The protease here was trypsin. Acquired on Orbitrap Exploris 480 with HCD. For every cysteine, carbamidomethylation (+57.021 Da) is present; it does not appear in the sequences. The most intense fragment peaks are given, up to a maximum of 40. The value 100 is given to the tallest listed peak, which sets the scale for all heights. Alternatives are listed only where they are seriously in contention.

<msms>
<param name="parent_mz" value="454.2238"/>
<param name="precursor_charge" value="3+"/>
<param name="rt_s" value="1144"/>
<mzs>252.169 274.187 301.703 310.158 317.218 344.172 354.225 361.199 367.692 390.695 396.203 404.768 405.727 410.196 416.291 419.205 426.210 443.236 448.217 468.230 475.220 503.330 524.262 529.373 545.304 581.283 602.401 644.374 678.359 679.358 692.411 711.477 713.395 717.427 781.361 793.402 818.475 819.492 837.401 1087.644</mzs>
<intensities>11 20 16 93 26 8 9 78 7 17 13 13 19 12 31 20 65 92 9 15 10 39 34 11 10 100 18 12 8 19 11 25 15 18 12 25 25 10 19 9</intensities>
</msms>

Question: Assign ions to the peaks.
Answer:
361.20	y2 +WR
524.26	y3 +Y
581.28	y4 +G
468.23	y5^2+ +K[+226.0776]
426.21	b4
390.70	b5^2+ +K[+226.0776]
837.40	b6 +G
419.21	b6^2+
344.17	y2-17
410.20	b6-18^2+
448.22	precursor-18^3+

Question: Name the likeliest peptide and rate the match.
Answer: RGPDK[+226.0776]GYWR (90%)

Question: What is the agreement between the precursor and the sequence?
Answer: We calculate m/z 454.2242, so the error is -0.8 ppm.

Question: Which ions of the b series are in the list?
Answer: b4, b5 and b6.